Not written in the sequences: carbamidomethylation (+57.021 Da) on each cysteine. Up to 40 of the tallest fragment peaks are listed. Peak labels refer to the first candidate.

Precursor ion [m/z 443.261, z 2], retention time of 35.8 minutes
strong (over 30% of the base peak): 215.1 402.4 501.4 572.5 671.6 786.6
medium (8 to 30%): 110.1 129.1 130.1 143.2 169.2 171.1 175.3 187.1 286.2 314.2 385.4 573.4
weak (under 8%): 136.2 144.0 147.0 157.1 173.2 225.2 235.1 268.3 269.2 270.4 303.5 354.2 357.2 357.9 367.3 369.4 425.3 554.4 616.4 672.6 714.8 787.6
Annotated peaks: 175.3 -> y1 +R, 402.4 -> y3 +VQ, 501.4 -> y4 +V, 572.5 -> y5 +A, 671.6 -> y6 +V, 786.6 -> y7 +D, 215.1 -> b2 +VD, 314.2 -> b3 +V, 554.4 -> y5-H2O, 367.3 -> b4-H2O, 187.1 -> a2, 286.2 -> a3 or y2-NH3, 385.4 -> b4 or y3-NH3, 573.4 -> y5 13C, 672.6 -> y6 13C, 787.6 -> y7 13C
Proposed sequence: VDVAVVQR
Confidence: high
Alternative assignments: none
Theoretical neutral mass: 884.5080 Da
Matched intensity: 72%
Cleavages seen: 6 of 7
Protein: Large ribosomal subunit protein uL10 (rplJ, Q9RSS9)
Species: Deinococcus radiodurans
Neutral mass: 884.507 Da
Order not fixed by the main ion series: V6-Q7

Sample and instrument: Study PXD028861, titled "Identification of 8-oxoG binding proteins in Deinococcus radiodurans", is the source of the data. Sample source (organism): Deinococcus radiodurans R1 = ATCC 13939 = DSM 20539. Experimental condition: strain: R1 (ATCC 13939); material: whole-cell lysate; genotype: wild type; treatment: 8-oxoG-modified RNA bait; medium: TGY; time: harvested at OD600 0.8; extract: RNA affinity pull-down eluate. Digestion was done with trypsin. Acquired with HCD fragmentation. The fragment scans are low resolution (about ±0.5 m/z).